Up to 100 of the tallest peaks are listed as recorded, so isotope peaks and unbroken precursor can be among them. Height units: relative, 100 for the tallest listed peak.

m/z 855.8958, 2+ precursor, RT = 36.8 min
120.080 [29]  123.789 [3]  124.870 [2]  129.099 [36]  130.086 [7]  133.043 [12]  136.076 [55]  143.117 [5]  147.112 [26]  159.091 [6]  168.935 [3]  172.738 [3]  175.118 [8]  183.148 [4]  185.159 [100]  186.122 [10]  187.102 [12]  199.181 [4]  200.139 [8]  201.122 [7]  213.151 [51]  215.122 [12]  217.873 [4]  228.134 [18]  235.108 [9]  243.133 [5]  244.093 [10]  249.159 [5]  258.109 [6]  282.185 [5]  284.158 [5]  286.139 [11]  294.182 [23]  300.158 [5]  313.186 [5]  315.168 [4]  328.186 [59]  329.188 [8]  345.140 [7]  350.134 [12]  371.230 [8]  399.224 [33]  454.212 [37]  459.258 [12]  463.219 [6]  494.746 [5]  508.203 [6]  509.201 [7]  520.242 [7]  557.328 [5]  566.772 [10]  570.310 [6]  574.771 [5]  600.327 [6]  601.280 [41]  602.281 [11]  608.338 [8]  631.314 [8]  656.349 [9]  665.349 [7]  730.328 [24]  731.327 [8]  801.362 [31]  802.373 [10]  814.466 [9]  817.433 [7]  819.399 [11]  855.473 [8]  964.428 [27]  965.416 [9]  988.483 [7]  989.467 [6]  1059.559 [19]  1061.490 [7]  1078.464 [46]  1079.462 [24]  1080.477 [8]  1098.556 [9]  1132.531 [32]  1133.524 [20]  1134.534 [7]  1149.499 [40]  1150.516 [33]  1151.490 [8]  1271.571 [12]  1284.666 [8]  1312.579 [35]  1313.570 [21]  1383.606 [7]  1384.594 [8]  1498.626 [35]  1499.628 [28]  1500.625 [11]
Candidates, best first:
- IVDAYANYAEFC(cam)FK - firm, 99%
Modified residues: carbamidomethylation on C12; Share of listed intensity explained: 49%; Bond coverage: 12 of 13; Observed mass: 1709.777 Da; Stretches of unproven order: I1-V2
Interpreted peaks: immonium F = 120.080, y1-NH3 = 130.086, immonium C(cam) = 133.043, immonium Y = 136.076, y1 = 147.112, internal AY = 235.108, internal VDA = 286.139, y2 = 294.182, b3 = 328.186, b3 isotope = 329.188, internal DAY = 350.134, a4 = 371.230, b4 = 399.224, y3 = 454.212, y4 = 601.280, y4 isotope = 602.281, y5 = 730.328, y5 isotope = 731.327, y6 = 801.362, y7 = 964.428, y8 = 1078.464, y8 isotope = 1079.462, y9 = 1149.499, y10 = 1312.579, y11 = 1383.606, y12 = 1498.626, y12 isotope = 1499.628, y12 2nd isotope = 1500.625

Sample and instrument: Taxon: Musa AAB Group. Fruit pulp proteomes of two plantain banana cultivars were followed from bunch emergence to maturity to study starch and sugar synthesis and breakdown. Five plants per cultivar were sampled repeatedly, one fruit per plant, at successive weeks after bunch emergence (6 to 12 weeks analysed by proteomics), combined with metabolite quantification and flux modelling. Sample conditions: material: fruit pulp; extract: phenol extraction, ammonium acetate precipitation, tryptic digest. Proteolysis was carried out with trypsin. The mass spectrometer was Q Exactive.